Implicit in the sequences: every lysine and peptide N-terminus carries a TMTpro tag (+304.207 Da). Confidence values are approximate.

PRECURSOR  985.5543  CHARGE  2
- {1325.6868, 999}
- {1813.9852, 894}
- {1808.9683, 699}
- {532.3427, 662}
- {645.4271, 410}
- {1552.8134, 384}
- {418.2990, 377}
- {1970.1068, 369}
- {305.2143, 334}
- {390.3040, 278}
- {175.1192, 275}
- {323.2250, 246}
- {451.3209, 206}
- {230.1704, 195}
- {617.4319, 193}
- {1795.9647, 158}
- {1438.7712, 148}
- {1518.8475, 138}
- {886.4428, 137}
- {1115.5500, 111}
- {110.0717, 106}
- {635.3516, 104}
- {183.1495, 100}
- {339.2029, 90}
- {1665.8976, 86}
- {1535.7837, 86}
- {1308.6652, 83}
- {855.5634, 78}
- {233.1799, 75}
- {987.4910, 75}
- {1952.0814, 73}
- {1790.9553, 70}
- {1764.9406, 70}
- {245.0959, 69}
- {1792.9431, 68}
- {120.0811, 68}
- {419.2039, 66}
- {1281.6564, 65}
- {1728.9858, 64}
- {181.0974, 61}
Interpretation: no reliable match
Precursor neutral mass: 1969.094 Da

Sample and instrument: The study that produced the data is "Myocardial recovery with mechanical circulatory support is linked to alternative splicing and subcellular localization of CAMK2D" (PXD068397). This one is from Homo sapiens. Proteins were digested with trypsin. The measurements were made on Q Exactive HF-X. Peaks come from MaxQuant's processed lists, in which most multiply charged fragments are given as 1+.